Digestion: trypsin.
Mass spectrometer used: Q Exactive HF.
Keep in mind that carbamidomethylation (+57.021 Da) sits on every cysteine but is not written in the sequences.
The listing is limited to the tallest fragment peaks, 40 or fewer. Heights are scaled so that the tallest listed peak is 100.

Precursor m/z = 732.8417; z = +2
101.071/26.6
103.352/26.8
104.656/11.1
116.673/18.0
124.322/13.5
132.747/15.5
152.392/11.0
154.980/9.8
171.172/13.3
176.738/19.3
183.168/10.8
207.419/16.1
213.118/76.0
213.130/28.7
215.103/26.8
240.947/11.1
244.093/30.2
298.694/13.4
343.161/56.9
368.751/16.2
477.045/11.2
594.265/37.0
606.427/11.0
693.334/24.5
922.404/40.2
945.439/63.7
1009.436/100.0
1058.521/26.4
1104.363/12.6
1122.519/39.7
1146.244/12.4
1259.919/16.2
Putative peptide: VDQLSNDVNAM[+15.9949]RS - very strong
Monoisotopic mass: 1463.6675 Da
Share of listed intensity explained: 52%
Bond coverage: 6 of 12
Neutral mass: 1463.669 Da
Cleavage: one end was not made by the enzyme
Ion assignments:
m/z 101.071: Q immonium
m/z 215.103: b2+
m/z 343.161: b3+
m/z 594.265: y5+
m/z 693.334: y6+
m/z 922.404: y8+
m/z 945.439: y9-CH4SO+
m/z 1009.436: y9+
m/z 1058.521: y10-CH4SO+
m/z 1122.519: y10+